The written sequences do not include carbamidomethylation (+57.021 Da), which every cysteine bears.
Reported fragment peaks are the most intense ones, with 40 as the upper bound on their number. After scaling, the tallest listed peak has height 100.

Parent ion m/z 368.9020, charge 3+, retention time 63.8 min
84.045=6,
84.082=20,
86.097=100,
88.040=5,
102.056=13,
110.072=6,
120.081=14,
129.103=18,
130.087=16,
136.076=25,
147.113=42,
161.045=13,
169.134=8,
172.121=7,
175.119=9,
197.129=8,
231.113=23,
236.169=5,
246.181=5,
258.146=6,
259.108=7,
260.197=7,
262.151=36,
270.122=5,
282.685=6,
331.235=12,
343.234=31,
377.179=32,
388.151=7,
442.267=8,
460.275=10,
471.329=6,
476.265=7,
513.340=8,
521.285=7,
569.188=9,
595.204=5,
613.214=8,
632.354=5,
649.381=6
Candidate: KHINVGIPVK (secure, 99%)
Modified residues: none | Calculated monoisotopic mass: 1103.6815 Da | Mass error: +2.4 ppm | Share of listed intensity explained: 50% | Bond coverage: 5 of 9 | Protein: 5'-3' exoribonuclease 1 (XRN1, P22147) | Residues: 1013-1022 | Termini: one end was not made by the enzyme | Order taken from the database: K1-V5
Fragment matches: 86.097 -> imm L/I; 147.113 -> y1; 343.234 -> y3; 84.082 -> imm K-17; 129.103 -> y1-18; 130.087 -> y1-17; 513.340 -> y5; 197.129 -> internal PV; 169.134 -> internal PV-28; 172.121 -> y3(2+); 476.265 -> b4-17; 649.381 -> b6; 110.072 -> imm H; 632.354 -> b6-17; 246.181 -> y2

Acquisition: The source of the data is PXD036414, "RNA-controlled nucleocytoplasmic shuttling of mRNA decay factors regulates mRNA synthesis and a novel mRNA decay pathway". Species: Saccharomyces cerevisiae. Recorded for this sample: treatment: anti-FLAG pull-down (bait Xrn1-FLAG); extract: SDS-PAGE in-gel tryptic digest. The protease used was trypsin. Instrument = Q Exactive; fragmentation = HCD.